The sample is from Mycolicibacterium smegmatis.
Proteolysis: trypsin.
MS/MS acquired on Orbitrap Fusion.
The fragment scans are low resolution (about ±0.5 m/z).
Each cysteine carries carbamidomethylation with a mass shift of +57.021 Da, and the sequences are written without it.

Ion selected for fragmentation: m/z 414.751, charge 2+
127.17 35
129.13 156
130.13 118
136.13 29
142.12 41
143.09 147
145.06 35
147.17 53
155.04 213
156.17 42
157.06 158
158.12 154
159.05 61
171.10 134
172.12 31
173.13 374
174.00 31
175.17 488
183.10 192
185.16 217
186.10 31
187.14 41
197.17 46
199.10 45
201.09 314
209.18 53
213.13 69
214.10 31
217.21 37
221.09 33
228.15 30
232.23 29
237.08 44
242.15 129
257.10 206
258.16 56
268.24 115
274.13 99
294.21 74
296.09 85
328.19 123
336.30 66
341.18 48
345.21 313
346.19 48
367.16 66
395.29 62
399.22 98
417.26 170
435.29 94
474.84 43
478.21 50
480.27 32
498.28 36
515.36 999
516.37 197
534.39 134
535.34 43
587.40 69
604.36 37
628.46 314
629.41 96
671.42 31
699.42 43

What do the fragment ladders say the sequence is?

The precursor m/z of 414.751 at charge 2+ translates to a neutral mass of 827.487 Da.

y series (read from the C-terminus; start 19.018, water plus a proton):
y1 175.17: +156.15 = R
y2 274.13: +98.96 = V
y3 345.21: +71.08 = A
y5 515.36: +170.15 = a gap consistent with A + V, or G + L/I
y6 628.46: +113.10 = L/I
y7 699.42: +70.96 = A
From the last y ion up to MH+: 129.07 = E

Together the steps give EAL(170.15 Da)AVR, with each open stretch written as its mass. L is written for L/I.

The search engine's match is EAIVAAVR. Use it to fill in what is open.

VA accounts for the 170.15 gap (calc. 170.106).
Total: 827.487 Da calculated, 827.487 Da from the precursor.

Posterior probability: 0.99
Fragment assignments: {"y(1)": 175.17, "y(2)": 274.13, "y(3)": 345.21, "y(5)": 515.36, "y(6)": 628.46, "y(7)": 699.42, "b(2)": 201.09, "y(1)-H2O": 157.06, "y(2)-NH3": 257.10, "y(3)-NH3": 328.19, "y(4)-NH3": 399.22, "y(5)-NH3": 498.28, "b(2)-H2O": 183.10, "b(3)-H2O": 296.09, "b(4)-H2O": 395.29, "a(2)": 173.13, "y(5) 13C": 516.37, "y(6) 13C": 629.41}